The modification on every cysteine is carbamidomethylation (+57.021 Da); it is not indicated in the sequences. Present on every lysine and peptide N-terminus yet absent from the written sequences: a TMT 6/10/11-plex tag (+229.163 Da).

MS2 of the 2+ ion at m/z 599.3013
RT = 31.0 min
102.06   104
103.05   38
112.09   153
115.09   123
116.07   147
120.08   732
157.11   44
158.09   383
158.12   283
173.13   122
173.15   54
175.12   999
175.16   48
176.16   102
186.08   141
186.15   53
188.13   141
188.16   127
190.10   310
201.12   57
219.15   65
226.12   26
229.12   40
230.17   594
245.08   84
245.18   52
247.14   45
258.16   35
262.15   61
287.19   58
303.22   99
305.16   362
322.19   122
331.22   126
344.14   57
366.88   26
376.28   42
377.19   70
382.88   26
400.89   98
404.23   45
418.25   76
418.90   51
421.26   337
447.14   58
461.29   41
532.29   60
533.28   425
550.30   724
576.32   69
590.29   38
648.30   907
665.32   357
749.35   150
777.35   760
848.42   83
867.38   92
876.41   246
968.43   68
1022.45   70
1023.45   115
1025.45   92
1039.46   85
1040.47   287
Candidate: TSDDEVFR 0.99
Modified residues: only the fixed ones | Monoisotopic mass: 1196.5876 Da | Precursor error: +0.4 ppm | Taxon: Mus musculus | Observed mass: 1196.588 Da | Residues whose order the peaks leave open: none
Identified fragments:
imm. E 102.06
imm. R-NH3 112.09
imm. F 120.08
y1-H2O 157.11
y1-NH3 158.09
y1 175.12
EV-CO internal 201.12
VF-CO internal 219.15
EV internal 229.12
whole tag 230.17
DE internal 245.08
VF internal 247.14
a1 303.22
y2-NH3 305.16
y2 322.19
b1 331.22
DEV internal 344.14
y3-NH3 404.23
b2 418.25
y3 421.26
SDDE internal 447.14
y4-H2O 532.29
b3 533.28
y4 550.30
precursor-H2O++ 590.29
b4 648.30
y5 665.32
a5 749.35
b5 777.35
a6 848.42
y7 867.38
b6 876.41

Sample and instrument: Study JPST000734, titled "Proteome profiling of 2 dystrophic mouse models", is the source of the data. Source species: Mus musculus. Sample details: strain: C57BL/6 background; material: tibialis anterior muscle; health: mixed: healthy and Duchenne muscular dystrophy models; time: 16 weeks of age; multiplexed genotypes: wild type, mdx, mdx52 (3 mice each); fraction: IEF fraction 14. The digest was prepared with trypsin. Acquisition: HCD on Q Exactive.